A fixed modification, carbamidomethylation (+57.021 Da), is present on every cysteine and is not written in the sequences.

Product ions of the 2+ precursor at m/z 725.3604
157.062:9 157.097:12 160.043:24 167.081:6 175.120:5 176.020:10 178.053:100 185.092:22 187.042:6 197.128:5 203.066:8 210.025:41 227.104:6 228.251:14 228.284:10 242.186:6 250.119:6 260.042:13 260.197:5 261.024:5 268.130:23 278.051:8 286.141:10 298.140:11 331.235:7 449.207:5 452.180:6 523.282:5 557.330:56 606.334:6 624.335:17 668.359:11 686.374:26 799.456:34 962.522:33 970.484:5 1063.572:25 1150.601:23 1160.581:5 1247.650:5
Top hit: SDPSTYLEPEALK
Confidence: 99%
Formula: C64H100N14O24; Precursor error: +1.9 ppm; Matched intensity: 56%; Neutral mass: 1448.706 Da
Peak labels: 157.097 (PS-28 internal), 167.081 (PS-18 internal), 185.092 (PS internal), 203.066 (b2), 227.104 (EP internal), 242.186 (y2-18), 260.197 (y2), 268.130 (PST-18 internal), 286.141 (PST internal), 298.140 (PEA internal), 331.235 (y3), 449.207 (PSTY internal), 523.282 (y9-18^2+), 557.330 (y5), 624.335 (y11^2+), 668.359 (y6-18), 686.374 (y6), 799.456 (y7), 962.522 (y8), 1063.572 (y9), 1150.601 (y10), 1247.650 (y11)

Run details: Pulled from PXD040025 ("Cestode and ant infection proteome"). Sample organism: Temnothorax nylanderi. The digesting enzyme was trypsin. These are HCD spectra acquired on Q Exactive HF.